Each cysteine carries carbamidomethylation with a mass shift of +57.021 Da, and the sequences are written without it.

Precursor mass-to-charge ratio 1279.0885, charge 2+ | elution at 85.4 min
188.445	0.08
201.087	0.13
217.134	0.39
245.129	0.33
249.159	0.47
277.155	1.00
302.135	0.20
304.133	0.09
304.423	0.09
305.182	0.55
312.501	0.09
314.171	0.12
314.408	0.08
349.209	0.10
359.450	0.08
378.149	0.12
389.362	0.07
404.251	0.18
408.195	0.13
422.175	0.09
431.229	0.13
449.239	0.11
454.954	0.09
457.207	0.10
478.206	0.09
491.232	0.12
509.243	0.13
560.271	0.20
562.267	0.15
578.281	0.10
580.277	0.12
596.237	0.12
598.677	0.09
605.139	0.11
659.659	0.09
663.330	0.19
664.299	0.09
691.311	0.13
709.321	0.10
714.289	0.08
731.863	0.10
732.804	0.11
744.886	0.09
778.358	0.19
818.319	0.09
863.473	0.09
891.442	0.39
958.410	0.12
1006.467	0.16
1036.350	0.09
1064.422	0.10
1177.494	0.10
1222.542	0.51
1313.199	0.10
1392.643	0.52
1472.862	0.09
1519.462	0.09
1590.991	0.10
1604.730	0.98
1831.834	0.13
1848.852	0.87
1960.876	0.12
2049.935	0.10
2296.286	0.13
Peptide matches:
- LYMTAEPFPDGLSEDIDSGDVSAK (very strong, 99%)
Modifications: none
Elemental formula: C111H169N25O42S
Precursor mass error: +1.8 ppm
Matched intensity: 69%
Cleavages seen: 14 of 23
Interpreted peaks: 277.155 (b2) | 1604.730 (y16) | 1848.852 (y18) | 305.182 (y3) | 1392.643 (y14) | 1222.542 (b11) | 249.159 (a2) | 891.442 (y9) | 217.134 (int. PF-CO) | 245.129 (int. PF) | 302.135 (int. TAE) | 663.330 (y7) | 778.358 (y8) | 404.251 (y4) | 1006.467 (y10) | 562.267 (b5-H2O) | 509.243 (b4) | 408.195 (b3) | 1831.834 (y18-NH3) | 691.311 (b6-H2O) | 201.087 (int. AE) | 580.277 (b5) | 491.232 (b4-H2O) | 1960.876 (y19-NH3) | 709.321 (b6) | 457.207 (int. PFPD) | 304.133 (int. MTA)

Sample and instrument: For digestion, trypsin was used. MS/MS acquired on Q Exactive.